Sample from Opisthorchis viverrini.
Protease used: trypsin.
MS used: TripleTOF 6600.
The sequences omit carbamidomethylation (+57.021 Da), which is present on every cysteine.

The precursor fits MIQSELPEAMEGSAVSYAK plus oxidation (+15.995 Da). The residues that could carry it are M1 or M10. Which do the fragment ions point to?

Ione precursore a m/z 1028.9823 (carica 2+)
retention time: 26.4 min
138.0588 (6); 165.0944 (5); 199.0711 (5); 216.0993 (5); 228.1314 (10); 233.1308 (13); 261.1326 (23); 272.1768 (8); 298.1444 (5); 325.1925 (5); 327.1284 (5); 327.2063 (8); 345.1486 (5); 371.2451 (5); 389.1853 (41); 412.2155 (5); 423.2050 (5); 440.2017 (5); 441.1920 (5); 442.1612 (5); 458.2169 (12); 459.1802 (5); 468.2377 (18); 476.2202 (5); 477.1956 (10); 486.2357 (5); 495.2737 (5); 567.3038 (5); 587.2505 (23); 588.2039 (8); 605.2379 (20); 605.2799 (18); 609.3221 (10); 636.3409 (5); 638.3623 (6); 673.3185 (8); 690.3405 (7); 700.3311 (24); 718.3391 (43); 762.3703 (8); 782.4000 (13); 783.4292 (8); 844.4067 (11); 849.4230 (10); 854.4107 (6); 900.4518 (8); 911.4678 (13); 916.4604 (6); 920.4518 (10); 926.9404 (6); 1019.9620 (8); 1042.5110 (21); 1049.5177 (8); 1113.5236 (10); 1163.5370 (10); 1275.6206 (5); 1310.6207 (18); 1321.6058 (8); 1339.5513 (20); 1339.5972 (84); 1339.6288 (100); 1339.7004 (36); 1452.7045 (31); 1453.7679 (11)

A fit to b3 at 389.1853, b6 at 718.3391 and y13 at 1339.6288 is obtained with M1 and not with M10. M[+15.9949]IQSELPEAMEGSAVSYAK, modified at M1.

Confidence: 99%
Peak identities: 216.0993 = int(GSA), 233.1308 = a2, 389.1853 = b3, 412.2155 = b4-CH4SO, 468.2377 = y4, 476.2202 = b4, 567.3038 = y5, 587.2505 = b5-H2O, 638.3623 = y6, 700.3311 = b6-H2O, 718.3391 = b6, 782.4000 = y8, 1019.9620 = precursor-H2O 2+, 1113.5236 = y11, 1321.6058 = y13-H2O, 1339.6288 = y13, 1452.7045 = y14